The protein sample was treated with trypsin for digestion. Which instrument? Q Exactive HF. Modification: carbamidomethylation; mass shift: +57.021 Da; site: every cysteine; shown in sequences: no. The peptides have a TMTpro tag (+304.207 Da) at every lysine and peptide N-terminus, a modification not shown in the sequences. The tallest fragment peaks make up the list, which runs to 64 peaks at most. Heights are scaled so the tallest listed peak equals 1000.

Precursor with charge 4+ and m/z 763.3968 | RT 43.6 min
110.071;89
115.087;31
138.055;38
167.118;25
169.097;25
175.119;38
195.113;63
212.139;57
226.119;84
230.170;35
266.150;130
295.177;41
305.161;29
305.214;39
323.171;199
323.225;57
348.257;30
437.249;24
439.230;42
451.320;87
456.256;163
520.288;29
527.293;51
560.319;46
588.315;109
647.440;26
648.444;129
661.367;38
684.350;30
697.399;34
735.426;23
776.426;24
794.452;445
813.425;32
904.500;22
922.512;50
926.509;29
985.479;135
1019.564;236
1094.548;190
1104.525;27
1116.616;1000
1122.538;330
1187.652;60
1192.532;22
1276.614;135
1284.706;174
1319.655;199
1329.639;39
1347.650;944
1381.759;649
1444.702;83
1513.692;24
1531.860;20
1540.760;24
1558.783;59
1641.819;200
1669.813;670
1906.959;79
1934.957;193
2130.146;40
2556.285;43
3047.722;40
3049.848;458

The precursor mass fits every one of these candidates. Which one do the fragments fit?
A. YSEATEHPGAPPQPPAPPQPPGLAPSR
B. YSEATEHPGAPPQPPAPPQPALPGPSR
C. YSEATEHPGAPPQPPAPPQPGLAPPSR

Candidate C: YSEATEHPGAPPQPPAPPQPGLAPPSR. How many b and y ions does each candidate match? 17 for A, 17 for B and 19 for C.

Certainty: 99%
Peak identities: immonium H at 110.071; internal-PP-CO at 167.118; internal-AP at 169.097; y1 at 175.119; internal-PP at 195.113; internal-PQ at 226.119; internal-APP at 266.150; intact tag at 305.214; internal-PPQ at 323.171; y4-NH3 at 439.230; y4 at 456.256; y5 at 527.293; internal-PPQPPA at 588.315; b3 at 684.350; y7 at 697.399; y8 at 794.452; y9-H2O at 904.500; y9 at 922.512; b6 at 985.479; y10 at 1019.564; a7 at 1094.548; b7-H2O at 1104.525; y11 at 1116.616; b7 at 1122.538; y12 at 1187.652; b9 at 1276.614; y13 at 1284.706; a10 at 1319.655; b10-H2O at 1329.639; b10 at 1347.650; y14 at 1381.759; b11 at 1444.702; a13 at 1641.819; b13 at 1669.813; a16 at 1906.959; b16 at 1934.957